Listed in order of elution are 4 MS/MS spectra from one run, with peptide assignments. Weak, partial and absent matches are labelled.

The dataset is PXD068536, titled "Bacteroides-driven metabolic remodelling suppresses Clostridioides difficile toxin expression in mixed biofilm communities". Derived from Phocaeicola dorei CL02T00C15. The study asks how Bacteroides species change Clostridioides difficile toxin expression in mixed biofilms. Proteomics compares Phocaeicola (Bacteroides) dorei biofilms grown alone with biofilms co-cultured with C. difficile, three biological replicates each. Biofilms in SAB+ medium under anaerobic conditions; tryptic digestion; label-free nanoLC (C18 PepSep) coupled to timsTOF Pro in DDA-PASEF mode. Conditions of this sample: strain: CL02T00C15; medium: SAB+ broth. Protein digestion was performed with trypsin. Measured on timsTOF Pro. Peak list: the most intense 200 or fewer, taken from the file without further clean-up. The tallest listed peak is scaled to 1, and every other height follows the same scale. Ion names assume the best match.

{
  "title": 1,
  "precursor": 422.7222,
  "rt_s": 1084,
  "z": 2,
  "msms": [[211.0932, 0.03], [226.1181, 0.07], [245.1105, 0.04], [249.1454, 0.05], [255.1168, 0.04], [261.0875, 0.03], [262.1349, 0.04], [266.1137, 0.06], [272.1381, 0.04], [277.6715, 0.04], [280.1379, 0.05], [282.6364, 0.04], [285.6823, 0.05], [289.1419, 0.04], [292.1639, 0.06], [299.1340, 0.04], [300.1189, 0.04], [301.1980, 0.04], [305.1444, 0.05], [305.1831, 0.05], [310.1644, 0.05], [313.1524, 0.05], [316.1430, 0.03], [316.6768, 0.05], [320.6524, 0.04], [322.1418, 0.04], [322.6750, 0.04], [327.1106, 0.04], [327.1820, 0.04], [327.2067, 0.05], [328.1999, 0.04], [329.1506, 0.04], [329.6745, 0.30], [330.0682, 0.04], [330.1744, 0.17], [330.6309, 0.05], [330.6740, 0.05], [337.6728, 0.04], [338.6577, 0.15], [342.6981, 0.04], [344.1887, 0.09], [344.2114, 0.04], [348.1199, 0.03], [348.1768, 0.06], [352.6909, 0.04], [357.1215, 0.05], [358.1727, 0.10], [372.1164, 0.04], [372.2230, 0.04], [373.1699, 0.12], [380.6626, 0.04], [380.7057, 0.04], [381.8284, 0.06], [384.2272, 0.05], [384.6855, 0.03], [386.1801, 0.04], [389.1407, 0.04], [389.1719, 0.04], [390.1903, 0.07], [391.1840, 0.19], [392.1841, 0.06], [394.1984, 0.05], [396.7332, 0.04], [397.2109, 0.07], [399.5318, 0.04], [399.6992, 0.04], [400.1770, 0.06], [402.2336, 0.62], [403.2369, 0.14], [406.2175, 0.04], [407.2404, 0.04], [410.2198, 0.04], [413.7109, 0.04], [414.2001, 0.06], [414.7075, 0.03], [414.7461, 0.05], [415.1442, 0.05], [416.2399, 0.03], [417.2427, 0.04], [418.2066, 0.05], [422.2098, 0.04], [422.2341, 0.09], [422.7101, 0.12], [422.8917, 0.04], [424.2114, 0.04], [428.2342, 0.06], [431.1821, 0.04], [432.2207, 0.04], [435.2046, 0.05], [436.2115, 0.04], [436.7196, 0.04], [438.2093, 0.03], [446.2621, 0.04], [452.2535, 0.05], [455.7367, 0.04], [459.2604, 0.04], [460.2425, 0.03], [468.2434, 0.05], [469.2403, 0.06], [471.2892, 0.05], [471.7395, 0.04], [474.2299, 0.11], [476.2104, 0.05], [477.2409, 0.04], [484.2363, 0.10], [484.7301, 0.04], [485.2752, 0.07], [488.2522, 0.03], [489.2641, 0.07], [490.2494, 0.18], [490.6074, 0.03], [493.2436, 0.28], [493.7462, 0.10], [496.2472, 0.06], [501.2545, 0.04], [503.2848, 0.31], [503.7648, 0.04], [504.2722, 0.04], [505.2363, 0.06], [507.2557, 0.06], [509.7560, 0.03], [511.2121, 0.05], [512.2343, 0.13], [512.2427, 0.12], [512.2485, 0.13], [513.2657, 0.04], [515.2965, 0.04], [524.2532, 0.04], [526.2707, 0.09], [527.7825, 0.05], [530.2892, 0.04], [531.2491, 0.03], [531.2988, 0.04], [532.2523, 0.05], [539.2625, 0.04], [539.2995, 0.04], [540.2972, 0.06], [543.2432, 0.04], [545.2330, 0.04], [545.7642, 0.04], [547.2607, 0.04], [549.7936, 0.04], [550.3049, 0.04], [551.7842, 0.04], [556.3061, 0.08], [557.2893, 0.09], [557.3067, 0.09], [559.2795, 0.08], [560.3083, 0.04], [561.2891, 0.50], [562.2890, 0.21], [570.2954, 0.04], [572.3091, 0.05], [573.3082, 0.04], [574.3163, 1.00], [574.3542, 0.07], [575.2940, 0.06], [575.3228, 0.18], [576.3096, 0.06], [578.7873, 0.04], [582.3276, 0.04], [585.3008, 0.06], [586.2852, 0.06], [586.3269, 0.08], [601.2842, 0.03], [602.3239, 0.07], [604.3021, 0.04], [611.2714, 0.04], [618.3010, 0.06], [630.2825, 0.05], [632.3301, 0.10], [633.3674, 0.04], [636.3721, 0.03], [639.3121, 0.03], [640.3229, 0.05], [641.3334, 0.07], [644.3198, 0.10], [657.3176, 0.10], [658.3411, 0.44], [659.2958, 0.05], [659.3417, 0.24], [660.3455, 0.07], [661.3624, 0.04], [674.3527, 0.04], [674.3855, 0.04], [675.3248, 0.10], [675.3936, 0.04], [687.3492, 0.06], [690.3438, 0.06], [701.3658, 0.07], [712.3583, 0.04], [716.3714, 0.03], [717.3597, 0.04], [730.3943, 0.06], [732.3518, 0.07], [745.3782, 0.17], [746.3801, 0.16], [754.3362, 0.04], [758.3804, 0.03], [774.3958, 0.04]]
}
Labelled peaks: 245.1105 y2-NH3 | 329.6745 y6^2 | 330.1744 y6^2 M+1 | 330.6740 y6^2 M+2 | 373.1699 y3-H2O | 391.1840 y3 | 392.1841 y3 M+1 | 397.2109 int. PAVE | 490.2494 y4 | 512.2343 int. PAVED | 561.2891 y5 | 562.2890 y5 M+1 | 658.3411 y6 | 659.3417 y6 M+1 | 660.3455 y6 M+2 | 745.3782 y7 | 746.3801 y7 M+1
Hits: {"VSPAVEDK": 0.85, "another sequence or form": 0.15}
Modifications: none
Molecular formula: C36H61N9O14
Error: -4.7 ppm

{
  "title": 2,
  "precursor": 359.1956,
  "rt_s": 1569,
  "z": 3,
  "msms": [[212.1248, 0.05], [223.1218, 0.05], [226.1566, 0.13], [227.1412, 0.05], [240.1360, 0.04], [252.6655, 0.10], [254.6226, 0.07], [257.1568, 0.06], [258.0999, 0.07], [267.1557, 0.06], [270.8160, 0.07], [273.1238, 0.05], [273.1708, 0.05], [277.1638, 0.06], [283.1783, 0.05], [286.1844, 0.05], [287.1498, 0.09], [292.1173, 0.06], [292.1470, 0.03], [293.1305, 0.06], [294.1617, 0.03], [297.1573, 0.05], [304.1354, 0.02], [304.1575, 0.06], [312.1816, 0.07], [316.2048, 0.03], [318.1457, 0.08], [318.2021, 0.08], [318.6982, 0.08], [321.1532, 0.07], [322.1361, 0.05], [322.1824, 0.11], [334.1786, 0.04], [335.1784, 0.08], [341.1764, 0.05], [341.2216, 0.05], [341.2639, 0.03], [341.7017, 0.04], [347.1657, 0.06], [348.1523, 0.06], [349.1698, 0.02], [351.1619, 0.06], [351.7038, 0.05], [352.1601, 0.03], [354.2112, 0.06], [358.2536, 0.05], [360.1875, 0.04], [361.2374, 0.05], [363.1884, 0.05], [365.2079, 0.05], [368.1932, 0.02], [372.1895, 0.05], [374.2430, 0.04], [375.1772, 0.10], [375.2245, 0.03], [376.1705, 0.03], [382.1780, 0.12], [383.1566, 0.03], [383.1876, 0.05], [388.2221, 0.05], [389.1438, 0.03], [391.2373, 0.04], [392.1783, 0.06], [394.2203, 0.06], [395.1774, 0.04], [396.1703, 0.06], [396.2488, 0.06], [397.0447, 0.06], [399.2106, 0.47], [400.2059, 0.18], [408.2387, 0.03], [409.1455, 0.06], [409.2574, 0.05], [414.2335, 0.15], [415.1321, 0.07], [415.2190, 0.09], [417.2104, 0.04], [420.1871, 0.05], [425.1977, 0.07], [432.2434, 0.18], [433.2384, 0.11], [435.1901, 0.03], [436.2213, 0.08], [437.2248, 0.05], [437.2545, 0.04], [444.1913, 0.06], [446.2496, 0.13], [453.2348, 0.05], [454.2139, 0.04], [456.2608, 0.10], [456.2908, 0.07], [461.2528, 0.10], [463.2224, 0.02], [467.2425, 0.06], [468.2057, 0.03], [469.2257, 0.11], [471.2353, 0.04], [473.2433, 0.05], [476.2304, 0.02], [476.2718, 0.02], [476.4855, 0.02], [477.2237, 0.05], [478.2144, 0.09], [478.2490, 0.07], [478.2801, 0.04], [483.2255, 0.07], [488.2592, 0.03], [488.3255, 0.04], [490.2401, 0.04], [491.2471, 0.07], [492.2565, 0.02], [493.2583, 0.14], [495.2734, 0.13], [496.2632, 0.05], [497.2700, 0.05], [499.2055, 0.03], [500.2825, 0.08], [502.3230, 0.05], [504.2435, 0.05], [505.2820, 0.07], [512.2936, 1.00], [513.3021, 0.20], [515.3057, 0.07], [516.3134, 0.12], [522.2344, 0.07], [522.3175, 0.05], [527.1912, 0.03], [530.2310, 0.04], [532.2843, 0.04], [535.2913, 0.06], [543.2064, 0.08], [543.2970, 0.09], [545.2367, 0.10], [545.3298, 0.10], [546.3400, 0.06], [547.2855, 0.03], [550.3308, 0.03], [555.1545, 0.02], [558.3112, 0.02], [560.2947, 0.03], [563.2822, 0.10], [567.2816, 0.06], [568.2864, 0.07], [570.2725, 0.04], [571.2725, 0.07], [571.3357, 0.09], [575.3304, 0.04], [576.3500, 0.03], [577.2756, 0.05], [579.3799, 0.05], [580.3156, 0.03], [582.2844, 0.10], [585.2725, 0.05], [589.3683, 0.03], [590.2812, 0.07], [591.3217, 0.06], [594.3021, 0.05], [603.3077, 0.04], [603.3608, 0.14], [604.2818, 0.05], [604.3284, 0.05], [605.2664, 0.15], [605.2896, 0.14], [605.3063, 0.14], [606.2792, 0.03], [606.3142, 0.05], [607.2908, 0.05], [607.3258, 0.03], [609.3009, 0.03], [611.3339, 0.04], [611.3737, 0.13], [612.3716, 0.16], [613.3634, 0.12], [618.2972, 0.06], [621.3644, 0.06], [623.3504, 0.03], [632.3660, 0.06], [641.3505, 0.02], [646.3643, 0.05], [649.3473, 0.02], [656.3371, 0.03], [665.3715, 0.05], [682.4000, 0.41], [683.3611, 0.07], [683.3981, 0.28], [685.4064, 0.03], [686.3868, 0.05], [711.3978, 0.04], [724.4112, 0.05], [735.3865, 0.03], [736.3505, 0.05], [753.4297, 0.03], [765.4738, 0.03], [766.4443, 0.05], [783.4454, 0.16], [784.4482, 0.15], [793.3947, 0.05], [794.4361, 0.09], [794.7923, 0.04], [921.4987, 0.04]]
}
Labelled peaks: none made
Hits: none found

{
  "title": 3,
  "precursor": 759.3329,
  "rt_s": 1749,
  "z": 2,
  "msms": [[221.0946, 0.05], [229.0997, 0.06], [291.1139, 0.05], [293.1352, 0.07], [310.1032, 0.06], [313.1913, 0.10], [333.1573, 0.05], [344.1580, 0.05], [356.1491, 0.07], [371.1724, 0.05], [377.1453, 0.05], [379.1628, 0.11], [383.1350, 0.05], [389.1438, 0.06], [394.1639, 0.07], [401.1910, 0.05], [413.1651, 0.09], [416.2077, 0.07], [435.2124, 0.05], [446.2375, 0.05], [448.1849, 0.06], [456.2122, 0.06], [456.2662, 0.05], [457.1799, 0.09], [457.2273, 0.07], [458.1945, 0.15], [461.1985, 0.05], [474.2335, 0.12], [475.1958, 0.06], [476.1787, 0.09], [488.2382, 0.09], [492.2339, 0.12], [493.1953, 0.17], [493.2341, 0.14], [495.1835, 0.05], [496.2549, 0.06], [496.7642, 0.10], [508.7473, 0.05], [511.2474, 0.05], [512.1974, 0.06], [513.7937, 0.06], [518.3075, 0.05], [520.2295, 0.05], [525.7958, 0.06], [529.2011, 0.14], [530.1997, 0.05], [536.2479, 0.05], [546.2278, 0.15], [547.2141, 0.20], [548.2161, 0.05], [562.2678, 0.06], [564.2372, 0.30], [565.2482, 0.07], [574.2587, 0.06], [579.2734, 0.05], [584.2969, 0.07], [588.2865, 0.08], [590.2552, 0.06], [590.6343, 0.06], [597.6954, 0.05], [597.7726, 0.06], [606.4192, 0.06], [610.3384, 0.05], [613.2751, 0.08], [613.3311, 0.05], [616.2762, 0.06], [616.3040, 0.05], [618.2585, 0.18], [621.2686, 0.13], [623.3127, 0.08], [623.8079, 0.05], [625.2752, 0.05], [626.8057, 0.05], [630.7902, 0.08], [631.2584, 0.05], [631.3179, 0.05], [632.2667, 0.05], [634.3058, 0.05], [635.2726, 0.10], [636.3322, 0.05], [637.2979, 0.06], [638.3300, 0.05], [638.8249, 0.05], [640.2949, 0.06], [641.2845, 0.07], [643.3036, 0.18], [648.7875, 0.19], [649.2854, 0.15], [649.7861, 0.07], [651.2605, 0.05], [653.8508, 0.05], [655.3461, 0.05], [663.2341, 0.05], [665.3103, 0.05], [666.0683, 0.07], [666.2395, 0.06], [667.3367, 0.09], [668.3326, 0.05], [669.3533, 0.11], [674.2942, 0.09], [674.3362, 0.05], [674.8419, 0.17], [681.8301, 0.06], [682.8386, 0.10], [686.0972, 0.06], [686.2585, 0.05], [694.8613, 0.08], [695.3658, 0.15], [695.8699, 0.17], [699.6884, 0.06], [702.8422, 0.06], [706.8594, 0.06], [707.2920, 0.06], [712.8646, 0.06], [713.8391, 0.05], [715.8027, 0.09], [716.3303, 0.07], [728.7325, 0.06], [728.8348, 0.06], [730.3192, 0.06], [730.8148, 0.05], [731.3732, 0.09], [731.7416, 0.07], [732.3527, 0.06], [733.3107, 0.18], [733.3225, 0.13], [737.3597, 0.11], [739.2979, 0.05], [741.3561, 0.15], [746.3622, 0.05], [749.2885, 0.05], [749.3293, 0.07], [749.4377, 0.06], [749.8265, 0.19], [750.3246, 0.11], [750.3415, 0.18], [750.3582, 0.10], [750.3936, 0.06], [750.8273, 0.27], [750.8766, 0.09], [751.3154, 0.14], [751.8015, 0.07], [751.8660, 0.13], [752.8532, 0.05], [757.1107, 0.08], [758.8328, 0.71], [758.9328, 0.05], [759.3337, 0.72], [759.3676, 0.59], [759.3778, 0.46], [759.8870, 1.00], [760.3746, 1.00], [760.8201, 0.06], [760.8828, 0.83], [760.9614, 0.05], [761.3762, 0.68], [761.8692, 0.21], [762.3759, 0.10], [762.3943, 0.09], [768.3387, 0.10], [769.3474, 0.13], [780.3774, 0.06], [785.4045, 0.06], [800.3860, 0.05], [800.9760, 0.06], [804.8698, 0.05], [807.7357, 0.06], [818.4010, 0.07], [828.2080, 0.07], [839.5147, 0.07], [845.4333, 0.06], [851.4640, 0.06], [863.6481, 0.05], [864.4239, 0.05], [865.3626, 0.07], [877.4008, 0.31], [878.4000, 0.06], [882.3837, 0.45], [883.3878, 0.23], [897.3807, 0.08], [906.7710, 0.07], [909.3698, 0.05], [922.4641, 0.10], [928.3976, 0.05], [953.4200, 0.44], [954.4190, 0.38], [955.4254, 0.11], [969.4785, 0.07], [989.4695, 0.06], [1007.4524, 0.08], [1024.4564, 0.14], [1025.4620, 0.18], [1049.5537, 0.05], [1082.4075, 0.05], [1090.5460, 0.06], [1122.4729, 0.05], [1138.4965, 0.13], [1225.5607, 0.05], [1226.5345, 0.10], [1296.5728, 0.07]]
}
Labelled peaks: none made
Hits: not identified

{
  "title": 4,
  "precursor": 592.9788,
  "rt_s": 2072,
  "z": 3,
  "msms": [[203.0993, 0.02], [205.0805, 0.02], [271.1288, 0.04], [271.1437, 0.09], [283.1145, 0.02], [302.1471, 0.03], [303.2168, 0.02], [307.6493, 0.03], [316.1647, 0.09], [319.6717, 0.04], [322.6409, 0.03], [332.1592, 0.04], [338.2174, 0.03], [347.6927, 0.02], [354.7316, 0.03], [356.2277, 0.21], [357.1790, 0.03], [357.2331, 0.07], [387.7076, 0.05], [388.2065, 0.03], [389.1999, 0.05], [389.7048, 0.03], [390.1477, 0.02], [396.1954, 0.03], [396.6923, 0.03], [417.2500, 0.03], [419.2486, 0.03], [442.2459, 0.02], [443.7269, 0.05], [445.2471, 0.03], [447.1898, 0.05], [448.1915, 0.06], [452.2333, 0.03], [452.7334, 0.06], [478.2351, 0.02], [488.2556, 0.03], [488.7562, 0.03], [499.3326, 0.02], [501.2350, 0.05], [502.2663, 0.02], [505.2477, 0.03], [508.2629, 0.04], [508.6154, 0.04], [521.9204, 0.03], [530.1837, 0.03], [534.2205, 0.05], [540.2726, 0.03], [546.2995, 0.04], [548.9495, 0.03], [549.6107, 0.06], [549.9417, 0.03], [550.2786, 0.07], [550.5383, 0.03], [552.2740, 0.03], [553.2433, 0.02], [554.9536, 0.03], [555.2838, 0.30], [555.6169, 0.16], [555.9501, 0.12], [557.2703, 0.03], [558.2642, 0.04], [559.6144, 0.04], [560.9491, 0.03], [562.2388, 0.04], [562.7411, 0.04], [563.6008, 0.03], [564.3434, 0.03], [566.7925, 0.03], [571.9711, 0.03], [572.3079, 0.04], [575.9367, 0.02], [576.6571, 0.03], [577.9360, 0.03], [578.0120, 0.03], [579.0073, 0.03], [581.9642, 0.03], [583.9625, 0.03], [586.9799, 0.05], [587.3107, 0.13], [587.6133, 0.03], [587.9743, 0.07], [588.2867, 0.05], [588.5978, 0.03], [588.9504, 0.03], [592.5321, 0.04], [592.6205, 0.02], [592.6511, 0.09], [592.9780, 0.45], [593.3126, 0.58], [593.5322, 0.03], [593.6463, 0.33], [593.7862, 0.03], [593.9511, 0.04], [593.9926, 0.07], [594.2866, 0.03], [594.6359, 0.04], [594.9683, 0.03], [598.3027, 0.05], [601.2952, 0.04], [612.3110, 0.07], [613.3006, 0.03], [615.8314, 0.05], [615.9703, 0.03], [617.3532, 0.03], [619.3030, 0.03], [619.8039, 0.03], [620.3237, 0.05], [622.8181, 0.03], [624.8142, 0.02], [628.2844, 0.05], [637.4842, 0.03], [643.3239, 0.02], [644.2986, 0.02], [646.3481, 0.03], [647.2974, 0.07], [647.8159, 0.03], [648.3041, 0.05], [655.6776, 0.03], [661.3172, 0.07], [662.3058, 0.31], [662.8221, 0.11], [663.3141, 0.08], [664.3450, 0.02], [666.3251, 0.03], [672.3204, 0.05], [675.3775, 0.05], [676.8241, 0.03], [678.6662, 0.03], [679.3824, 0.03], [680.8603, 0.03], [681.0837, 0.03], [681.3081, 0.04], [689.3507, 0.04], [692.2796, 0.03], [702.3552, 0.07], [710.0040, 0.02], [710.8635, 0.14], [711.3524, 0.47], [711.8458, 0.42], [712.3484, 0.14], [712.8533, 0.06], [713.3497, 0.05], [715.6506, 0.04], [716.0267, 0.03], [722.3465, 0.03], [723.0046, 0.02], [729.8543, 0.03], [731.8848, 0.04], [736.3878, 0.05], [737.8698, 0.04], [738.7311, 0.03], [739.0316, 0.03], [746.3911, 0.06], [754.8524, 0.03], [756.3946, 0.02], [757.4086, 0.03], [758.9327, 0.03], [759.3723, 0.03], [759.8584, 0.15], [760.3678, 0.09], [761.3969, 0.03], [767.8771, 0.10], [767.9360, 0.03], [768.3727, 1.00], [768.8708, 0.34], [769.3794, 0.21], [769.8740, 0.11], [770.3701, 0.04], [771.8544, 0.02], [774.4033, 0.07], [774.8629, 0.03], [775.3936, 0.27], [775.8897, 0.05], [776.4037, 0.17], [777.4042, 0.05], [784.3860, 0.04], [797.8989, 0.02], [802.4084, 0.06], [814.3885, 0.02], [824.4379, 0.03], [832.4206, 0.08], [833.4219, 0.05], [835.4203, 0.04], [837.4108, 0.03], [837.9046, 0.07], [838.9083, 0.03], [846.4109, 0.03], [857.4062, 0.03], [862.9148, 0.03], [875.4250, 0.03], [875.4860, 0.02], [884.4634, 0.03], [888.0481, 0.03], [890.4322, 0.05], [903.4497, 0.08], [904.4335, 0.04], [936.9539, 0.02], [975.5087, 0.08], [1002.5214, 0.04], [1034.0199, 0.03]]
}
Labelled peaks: none made
Hits: no reliable match